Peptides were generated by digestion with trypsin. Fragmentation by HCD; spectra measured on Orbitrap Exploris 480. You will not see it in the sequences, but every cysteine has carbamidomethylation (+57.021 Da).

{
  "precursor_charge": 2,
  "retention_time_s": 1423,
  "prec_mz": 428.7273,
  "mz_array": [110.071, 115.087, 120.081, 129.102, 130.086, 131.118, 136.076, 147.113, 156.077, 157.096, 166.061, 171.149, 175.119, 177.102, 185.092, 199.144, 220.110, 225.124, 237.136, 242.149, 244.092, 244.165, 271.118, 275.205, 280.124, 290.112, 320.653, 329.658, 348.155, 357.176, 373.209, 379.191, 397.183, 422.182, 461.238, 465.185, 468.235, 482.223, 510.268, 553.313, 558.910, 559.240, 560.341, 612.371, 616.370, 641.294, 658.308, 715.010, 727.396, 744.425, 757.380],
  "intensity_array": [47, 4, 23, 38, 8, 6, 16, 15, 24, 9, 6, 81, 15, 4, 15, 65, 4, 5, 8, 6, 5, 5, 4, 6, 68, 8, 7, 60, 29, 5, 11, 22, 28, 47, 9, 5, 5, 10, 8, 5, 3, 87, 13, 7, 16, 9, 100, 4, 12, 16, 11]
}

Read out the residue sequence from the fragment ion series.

The precursor ion at m/z 428.7273 carries charge 2+, so its neutral mass is 855.440 Da.

y ladder from the C-terminus, baseline water + proton = 19.018:
y1 175.119: +156.101 = R
y3 422.182: +247.063 = a gap that fits C(+57.02) + S (order open)
y4 559.240: +137.058 = H
y5 658.308: +99.068 = V
y6 757.380: +99.072 = V
Subtract the last y ion from the whole peptide (MH+): 99.07 = V

What the steps support is VVVH[247.063 Da]R; they leave the rest open.

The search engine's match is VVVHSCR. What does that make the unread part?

247.063: SC(+57.02), 247.063 by calculation
Peptide mass: 855.439 Da (calculated).

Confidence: 0.98
Identified fragments: 175.119 is y1 | 422.182 is y3 | 559.240 is y4 | 280.124 is y4++ | 658.308 is y5 | 329.658 is y5++ | 757.380 is y6 | 379.191 is y6++ | 199.144 is b2 | 271.118 is y4-H2O++ | 320.653 is y5-H2O++ | 171.149 is a2 | 237.136 is int VH | 110.071 is immonium H